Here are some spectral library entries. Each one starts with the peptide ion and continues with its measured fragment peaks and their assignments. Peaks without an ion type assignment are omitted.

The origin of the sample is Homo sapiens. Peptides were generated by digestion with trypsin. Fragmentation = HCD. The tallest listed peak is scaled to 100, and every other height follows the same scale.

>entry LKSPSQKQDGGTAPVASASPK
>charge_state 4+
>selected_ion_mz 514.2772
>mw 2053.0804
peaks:
147.11  9 = y1, 159.08  4 = GT internal, 169.13  23 = PV-CO internal, 197.13  11 = PV internal, 226.16  9 = y2-H2O,
242.19  26 = b2, 244.17  44 = y2, 268.17  5 = APV internal, 329.22  13 = b3, 331.20  15 = y3,
338.18  61 = b9^3, 378.72  36 = y8^2, 384.23  4 = y4-H2O, 402.24  7 = y4, 489.27  39 = y5,
542.29  13 = y6-H2O, 560.30  100 = y6, 605.32  21 = b12-H2O^2, 614.32  17 = b12^2, 640.83  18 = b13-H2O^2,
641.33  10 = b13-NH3^2, 649.84  47 = b13^2, 659.37  29 = y7, 738.42  5 = y8-H2O, 747.90  5 = b15^2,
756.43  36 = y8
END
Assignment confidence: almost certain

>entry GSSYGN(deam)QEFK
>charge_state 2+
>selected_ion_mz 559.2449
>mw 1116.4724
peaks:
101.07  8 = immonium Q, 102.06  9 = immonium E, 117.07  9 = a2, 120.08  14 = immonium F, 127.05  3 = b2-H2O,
129.10  24 = y1-H2O, 130.09  13 = y1-NH3, 136.08  100 = immonium Y, 145.06  9 = b2, 147.11  22 = y1,
214.08  19 = b3-H2O, 223.11  42 = SY-CO internal, 232.09  3 = b3, 244.09  4 = N(deam)Q internal, 251.10  9 = SY internal,
258.11  3 = QE internal, 294.18  22 = y2, 405.22  3 = y3-H2O, 423.22  3 = y3, 430.16  6 = GN(deam)QE internal,
443.70  7 = y7^2, 478.21  8 = y8-H2O^2, 533.27  3 = y4-H2O, 534.26  10 = y4-NH3, 551.28  9 = y4,
666.31  12 = y5, 723.33  82 = y6, 886.39  25 = y7, 973.43  19 = y8
END
Assignment confidence: almost certain

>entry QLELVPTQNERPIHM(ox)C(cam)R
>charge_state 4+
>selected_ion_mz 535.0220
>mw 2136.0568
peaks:
101.07  20 = a1, 102.06  30 = immonium E, 110.07  24 = immonium H, 175.12  20 = y1, 214.16  31 = a2,
224.14  30 = b2-H2O, 225.12  43 = b2-NH3, 242.15  15 = b2, 335.15  9 = y2, 353.18  45 = b3-H2O,
354.17  42 = b3-NH3, 371.19  14 = b3, 418.19  11 = y3-CH4SO, 439.26  8 = ELVP internal, 461.25  10 = y7-CH4SO^2,
466.27  62 = b4-H2O, 493.24  9 = y7^2, 518.91  25 = y12^3, 525.77  11 = y8-CH4SO^2, 555.25  10 = y4-CH4SO,
557.76  9 = y8^2, 565.34  30 = b5-H2O, 582.79  32 = y9-CH4SO^2, 614.79  25 = y9^2, 646.82  59 = y10-CH4SO^2,
670.30  12 = y10-NH3^2, 678.82  31 = y10^2, 697.34  89 = y11-CH4SO^2, 720.83  10 = y11-NH3^2, 721.33  10 = y11-NH3^2 M+1,
729.34  54 = y11^2, 745.87  100 = y12-CH4SO^2, 765.38  22 = y6-CH4SO, 769.36  12 = y12-NH3^2, 777.87  37 = y12^2,
829.38  9 = y6
END
Assignment confidence: almost certain

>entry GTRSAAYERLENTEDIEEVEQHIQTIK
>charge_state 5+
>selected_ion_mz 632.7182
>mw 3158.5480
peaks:
102.06  35 = immonium E, 110.07  7 = immonium H, 129.10  12 = y1-H2O, 130.09  11 = y1-NH3, 136.08  15 = immonium Y,
147.11  26 = y1, 197.13  7 = TI-H2O internal, 201.12  37 = DI-CO internal, 215.14  11 = TI internal, 229.12  14 = DI internal,
231.10  8 = TE internal, 241.08  6 = EE-H2O internal, 243.13  7 = LE internal, 259.09  13 = EE internal, 260.20  8 = y2,
358.16  9 = EDI internal, 361.24  9 = y3, 425.75  5 = y7-NH3^2, 487.20  8 = EDIE internal, 489.30  13 = y4,
489.77  7 = y8-H2O^2, 496.75  9 = b9^2, 498.77  7 = y8^2, 544.28  12 = b6, 548.31  19 = y9^2,
602.39  8 = y5, 612.83  18 = y10^2, 617.81  36 = b11^2, 668.35  25 = y11-H2O^2, 674.83  58 = b12^2,
677.35  42 = y11^2, 716.35  30 = b13-H2O^2, 725.36  46 = b13^2, 733.89  12 = y12^2, 739.44  17 = y6,
789.88  21 = b14^2, 791.41  36 = y13^2, 838.38  12 = b15-H2O^2, 838.88  16 = b15-NH3^2, 847.39  100 = b15^2,
867.50  7 = y7, 903.93  6 = b16^2, 996.54  14 = y8
END
Assignment confidence: almost certain